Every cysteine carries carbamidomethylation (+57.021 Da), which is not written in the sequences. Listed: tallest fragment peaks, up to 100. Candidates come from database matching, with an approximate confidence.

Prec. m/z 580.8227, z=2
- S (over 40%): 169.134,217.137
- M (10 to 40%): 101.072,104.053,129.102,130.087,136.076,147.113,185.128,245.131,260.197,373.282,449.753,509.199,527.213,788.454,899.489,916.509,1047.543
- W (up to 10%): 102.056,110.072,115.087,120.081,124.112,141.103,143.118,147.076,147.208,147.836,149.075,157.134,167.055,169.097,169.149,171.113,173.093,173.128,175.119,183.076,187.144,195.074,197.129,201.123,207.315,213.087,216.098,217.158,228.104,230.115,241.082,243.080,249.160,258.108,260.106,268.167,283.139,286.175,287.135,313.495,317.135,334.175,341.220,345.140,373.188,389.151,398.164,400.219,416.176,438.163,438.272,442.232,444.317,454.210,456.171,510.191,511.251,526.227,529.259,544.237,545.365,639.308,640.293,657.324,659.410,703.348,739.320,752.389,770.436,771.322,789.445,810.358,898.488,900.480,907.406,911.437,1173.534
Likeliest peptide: IMQENTALIK
Chance of being right: 0.99
Other possibilities: none
Modified residues: none
Theoretical neutral mass: 1159.6271 Da
Error: +3.2 ppm
Cleavages seen: 9 of 9
Protein match: Uncharacterized protein (CHLRE_04g217914v5, A0A2K3DTF4)
Position in protein: 1099-1108
Species: Chlamydomonas reinhardtii
Measured neutral mass: 1159.631 Da
Order taken from the database: none
Assigned peaks: a_2 (217.137); y_8 (916.509); imm(M) (104.053); y_7 (788.454); y_1 (147.113); y_8-NH3 (899.489); imm(Q) (101.072); b_2 (245.131); y_8-H2O++ (449.753); y_2 (260.197); y_9 (1047.543); y_1-H2O (129.102); y_3 (373.282); y_1-NH3 (130.087); internal AL (185.128); y_6 (659.410); y_4 (444.317); internal AL-CO (157.134); y_5 (545.365); internal MQ (260.106); internal QE (258.108); y_8-H2O (898.488); internal NT (216.098); imm(E) (102.056); internal QE-CO (230.115); internal MQE (389.151); internal TAL (286.175); b_3 (373.188); internal NTAL (400.219); b_7-NH3 (771.322); internal ENTA (416.176); internal ENT (345.140); y_7-H2O (770.436); internal NTA (287.135); internal TAL-H2O (268.167); internal TA (173.093)

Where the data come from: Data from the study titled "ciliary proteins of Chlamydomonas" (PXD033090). Derived from Chlamydomonas reinhardtii. Sample details: strain: 21gr (CC-1690, mt+); genotype: wild type; material: cilia. Enzyme: trypsin. Data were collected with HCD fragmentation on Q Exactive HF.